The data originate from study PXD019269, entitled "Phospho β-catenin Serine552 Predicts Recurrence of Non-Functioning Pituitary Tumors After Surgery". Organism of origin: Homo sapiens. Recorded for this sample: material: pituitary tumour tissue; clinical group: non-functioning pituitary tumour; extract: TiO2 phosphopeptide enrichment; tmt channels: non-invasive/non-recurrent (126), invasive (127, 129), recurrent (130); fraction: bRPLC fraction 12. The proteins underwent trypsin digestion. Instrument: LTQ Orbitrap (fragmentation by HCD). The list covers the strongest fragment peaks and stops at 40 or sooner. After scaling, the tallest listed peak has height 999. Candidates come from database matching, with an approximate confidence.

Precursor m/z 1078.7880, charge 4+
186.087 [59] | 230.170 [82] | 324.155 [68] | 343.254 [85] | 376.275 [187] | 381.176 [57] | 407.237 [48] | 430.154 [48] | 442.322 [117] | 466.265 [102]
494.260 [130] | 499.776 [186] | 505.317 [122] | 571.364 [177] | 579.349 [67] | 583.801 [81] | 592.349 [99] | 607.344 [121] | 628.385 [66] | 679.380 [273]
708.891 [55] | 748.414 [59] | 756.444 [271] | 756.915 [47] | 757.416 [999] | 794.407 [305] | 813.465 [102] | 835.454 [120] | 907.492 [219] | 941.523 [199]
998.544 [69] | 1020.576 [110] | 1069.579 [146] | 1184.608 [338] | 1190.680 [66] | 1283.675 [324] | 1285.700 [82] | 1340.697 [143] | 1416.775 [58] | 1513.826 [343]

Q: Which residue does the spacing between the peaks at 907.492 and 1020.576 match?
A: Observed difference: 113.084. Matching residue: leucine or isoleucine (L/I). Residue mass: 113.084.

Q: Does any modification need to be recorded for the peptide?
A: Yes, list a TMT 6/10/11-plex tag on the N-terminus, carbamidomethylation on C23 and a TMT 6/10/11-plex tag on K38.

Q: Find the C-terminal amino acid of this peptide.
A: K = lysine.

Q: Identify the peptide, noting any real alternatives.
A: (+229.16)-IVEGQGQGADVGPSADEVNNNTC(+57.02)SAVPPEGLLLDSSEK(+229.16) 0.99

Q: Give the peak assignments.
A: y1 376.275 | y2 505.317 | y3 592.349 | y4 679.380 | y5 794.407 | y6 907.492 | y7 1020.576 | y9 1190.680 | y11 1416.775 | y11++ 708.891 | y12 1513.826 | y12++ 757.416 | b1 343.254 | b2 442.322 | b3 571.364 | b4 628.385 | b5 756.444 | b6 813.465 | b7 941.523 | b8 998.544 | b9 1069.579 | b10 1184.608 | b11 1283.675 | b12 1340.697 | y12-H2O++ 748.414 | int(GQ) 186.087 | int(PPE) 324.155 | int(PPEG) 381.176 | int(PPEGL) 494.260 | int(PPEGLL) 607.344 | tag ion 230.170

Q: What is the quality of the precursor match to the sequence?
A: Calculated m/z 1078.7877 implies an error of +0.2 ppm.

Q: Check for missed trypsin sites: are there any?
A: None were missed.